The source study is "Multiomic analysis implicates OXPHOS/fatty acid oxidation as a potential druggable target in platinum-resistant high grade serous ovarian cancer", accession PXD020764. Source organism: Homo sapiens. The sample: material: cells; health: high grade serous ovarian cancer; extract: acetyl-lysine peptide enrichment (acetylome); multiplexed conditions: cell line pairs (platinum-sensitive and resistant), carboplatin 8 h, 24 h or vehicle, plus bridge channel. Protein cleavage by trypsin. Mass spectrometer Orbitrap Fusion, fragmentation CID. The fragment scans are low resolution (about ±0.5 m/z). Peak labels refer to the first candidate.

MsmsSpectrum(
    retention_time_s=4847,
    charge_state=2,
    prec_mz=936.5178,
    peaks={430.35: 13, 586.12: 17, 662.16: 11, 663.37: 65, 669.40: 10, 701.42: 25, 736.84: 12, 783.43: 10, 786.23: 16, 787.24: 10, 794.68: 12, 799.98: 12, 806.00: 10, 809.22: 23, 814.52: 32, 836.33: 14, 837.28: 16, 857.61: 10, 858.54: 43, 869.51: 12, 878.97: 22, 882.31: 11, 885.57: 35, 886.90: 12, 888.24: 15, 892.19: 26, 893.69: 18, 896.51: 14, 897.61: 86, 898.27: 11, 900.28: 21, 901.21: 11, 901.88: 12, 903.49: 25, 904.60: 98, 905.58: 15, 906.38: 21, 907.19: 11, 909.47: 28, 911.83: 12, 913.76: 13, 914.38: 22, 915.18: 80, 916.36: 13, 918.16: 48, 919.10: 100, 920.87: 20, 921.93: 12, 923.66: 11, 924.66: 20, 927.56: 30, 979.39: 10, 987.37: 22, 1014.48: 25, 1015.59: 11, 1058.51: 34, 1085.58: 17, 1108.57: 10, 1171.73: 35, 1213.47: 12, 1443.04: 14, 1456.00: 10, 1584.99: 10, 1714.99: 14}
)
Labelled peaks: 858.54 is y7, 987.37 is y8, 1058.51 is y9, 1171.73 is y10, 1443.04 is y12, 430.35 is b2, 701.42 is b4, 814.52 is b5, 885.57 is b6, 1014.48 is b7, 1085.58 is b8, 1456.00 is b11, 1584.99 is b12, 857.61 is a6, 927.56 is precursor-H2O++, 1015.59 is b7 isotope
Plausible peptides:
1. [TMT6plex]-AETK[Acetyl]LAEAQIEELR	0.99
Formula: C78[13C]4H139N20[15N]O28 | Monoisotopic mass: 1871.0203 Da | Mass error: +0.4 ppm | Explained intensity: 25% | Bond coverage: 8 of 13 | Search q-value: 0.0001 | Species: Homo sapiens | Measured neutral mass: 1871.021 Da | Residues whose order the peaks leave open: A1-E2, T3-K4, Q9-E11, L13-R14